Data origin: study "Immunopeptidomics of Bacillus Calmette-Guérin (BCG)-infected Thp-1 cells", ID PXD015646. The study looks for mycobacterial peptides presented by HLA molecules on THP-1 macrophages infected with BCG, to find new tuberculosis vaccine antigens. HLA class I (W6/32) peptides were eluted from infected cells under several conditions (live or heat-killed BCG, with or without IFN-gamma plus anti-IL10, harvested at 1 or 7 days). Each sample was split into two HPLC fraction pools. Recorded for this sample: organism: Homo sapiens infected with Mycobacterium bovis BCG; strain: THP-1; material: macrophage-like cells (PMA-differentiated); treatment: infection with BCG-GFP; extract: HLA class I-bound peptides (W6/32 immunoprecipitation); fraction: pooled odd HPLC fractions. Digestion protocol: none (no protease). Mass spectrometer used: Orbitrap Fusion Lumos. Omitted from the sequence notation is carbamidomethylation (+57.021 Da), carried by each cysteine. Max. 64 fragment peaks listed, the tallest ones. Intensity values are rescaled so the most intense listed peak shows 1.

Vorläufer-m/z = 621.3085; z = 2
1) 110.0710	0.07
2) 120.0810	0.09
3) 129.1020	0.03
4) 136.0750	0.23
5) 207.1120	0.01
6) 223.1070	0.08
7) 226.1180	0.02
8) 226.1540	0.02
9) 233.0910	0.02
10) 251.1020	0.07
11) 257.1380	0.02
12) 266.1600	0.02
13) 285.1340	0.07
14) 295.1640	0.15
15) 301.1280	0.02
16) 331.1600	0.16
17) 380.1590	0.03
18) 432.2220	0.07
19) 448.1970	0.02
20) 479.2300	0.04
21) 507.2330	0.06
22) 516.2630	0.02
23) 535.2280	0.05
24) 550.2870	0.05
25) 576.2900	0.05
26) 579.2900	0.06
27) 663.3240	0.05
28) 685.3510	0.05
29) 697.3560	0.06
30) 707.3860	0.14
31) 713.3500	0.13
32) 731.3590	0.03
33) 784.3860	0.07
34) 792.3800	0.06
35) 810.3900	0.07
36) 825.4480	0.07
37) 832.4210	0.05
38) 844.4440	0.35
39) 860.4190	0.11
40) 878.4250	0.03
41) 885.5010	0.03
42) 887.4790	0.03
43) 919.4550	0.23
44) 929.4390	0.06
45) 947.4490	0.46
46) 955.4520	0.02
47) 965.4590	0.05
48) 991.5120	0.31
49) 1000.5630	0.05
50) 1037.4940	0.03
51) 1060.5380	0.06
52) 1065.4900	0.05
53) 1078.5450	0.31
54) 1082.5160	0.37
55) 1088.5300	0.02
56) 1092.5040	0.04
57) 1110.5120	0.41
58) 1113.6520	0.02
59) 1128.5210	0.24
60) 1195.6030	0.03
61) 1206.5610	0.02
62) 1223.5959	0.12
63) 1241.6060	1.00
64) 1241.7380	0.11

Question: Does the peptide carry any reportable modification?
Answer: None.

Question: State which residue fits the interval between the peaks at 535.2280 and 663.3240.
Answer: Observed 128.0960, residue mass 128.0950, matched to lysine (K).

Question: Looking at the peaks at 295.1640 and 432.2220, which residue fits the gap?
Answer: The separation is 137.0580, consistent with histidine (H) at residue mass 137.0589.

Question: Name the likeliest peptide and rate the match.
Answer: YSFHKFHYL 99%

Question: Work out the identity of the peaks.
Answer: 110.0710 immonium H | 120.0810 immonium F | 136.0750 immonium Y | 223.1070 a2 | 233.0910 b2-H2O | 251.1020 b2 | 257.1380 int FH-CO | 266.1600 int HK | 285.1340 int FH | 295.1640 y2 | 301.1280 int HY | 380.1590 b3-H2O | 432.2220 y3 | 448.1970 int FHY | 507.2330 a4 | 535.2280 b4 | 550.2870 int HKFH | 576.2900 int KFHY | 579.2900 y4 | 663.3240 b5 | 707.3860 y5 | 792.3800 b6-H2O | 810.3900 b6 | 844.4440 y6 | 919.4550 a7 | 929.4390 b7-H2O | 947.4490 b7 | 991.5120 y7 | 1060.5380 y8-H2O | 1078.5450 y8 | 1082.5160 a8 | 1092.5040 b8-H2O | 1110.5120 b8 | 1241.6060 precursor

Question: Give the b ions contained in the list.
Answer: b2, b4, b5, b6, b7 and b8.